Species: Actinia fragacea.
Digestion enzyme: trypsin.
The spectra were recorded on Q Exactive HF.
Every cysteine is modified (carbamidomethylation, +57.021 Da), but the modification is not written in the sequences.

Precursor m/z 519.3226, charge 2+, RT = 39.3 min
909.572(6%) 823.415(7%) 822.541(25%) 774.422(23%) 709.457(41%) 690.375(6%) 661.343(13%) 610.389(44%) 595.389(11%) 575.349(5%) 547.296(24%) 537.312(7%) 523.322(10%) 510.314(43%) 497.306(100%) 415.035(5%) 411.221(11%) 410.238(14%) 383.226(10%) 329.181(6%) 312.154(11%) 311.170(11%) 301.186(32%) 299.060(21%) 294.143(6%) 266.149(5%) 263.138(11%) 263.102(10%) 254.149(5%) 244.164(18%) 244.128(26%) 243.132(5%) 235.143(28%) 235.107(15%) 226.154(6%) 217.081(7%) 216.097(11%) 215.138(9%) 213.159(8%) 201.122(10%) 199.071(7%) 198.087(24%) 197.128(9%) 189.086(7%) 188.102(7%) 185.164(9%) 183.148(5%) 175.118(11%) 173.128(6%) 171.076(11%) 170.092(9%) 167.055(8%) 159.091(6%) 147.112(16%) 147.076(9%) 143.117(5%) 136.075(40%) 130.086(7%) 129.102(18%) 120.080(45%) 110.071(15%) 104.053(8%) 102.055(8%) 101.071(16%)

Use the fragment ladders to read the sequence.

Neutral precursor mass: 1036.631 Da, from m/z 519.3226 at charge 2+.

y series | from C-terminus | start H2O + H+ (19.018):
y1 147.112: +128.094 = K
y2 244.164: +97.052 = P
y3 301.186: +57.022 = G
y5 497.306: +196.120 = a gap that may be P + V (this step gives no order)
y6 610.389: +113.083 = L/I
y7 709.457: +99.068 = V
y8 822.541: +113.084 = L/I
y9 909.572: +87.031 = S
Taking the last y ion from MH+ leaves 128.07 = Q

b ladder from the N-terminus, baseline proton = 1.007:
b2 216.097: +215.090 = a gap that may be N + T, or Q + S (this step gives no order)
b3 329.181: +113.084 = L/I

From these steps alone: QSLVL[196.120]GPK. Any L could be I.

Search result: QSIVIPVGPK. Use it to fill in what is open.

196.120 = PV (calculated 196.121)
The whole peptide comes to 1036.628 Da, against 1036.631 measured.

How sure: 0.99
Peak assignments: 497.306: y5, 610.389: y6, 510.314: prec-H2O^2+, 709.457: y7, 301.186: y3, 822.541: y8, 198.087: b2-H2O, 129.102: y1-H2O, 244.164: y2, 101.071: a1, 147.112: y1, 410.238: b4-H2O, 216.097: b2, 311.170: b3-H2O, 312.154: b3-NH3, 411.221: b4-NH3, 523.322: b5-H2O, 383.226: y4-NH3, 201.122: SI internal, 185.164: IV-CO internal, 197.128: PV internal, 213.159: IV internal, 130.086: y1-NH3, 188.102: a2, 199.071: b2-NH3, 909.572: y9, 329.181: b3, 173.128: SI-CO internal, 226.154: y2-H2O, 254.149: PVG internal